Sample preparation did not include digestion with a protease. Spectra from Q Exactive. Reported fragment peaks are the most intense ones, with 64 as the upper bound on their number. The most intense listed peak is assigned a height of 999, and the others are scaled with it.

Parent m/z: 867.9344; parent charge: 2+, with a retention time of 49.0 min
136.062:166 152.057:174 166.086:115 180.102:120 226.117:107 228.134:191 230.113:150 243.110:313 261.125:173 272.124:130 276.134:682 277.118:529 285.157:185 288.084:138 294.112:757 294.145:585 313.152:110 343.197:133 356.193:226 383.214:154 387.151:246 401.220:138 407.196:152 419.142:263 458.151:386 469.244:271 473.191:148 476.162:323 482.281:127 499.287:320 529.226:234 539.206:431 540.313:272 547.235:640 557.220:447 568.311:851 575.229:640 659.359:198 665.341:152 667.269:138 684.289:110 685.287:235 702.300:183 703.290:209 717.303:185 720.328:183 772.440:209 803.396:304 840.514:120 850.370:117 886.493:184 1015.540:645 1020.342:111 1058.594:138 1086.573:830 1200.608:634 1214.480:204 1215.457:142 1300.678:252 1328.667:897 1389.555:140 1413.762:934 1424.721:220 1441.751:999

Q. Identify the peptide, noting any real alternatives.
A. NQLFRINEANQLM[Oxidation]Q, near certain, 99%

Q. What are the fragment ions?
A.
230.113  y2-CH4SO
243.110  b2
294.112  y2
343.197  y3-CH4SO
356.193  b3
407.196  y3
659.359  b5
720.328  y6
772.440  b6
886.493  b7
1015.540  b8
1086.573  b9
1200.608  b10
1300.678  a11
1328.667  b11
1413.762  a12
1424.721  b12-NH3
1441.751  b12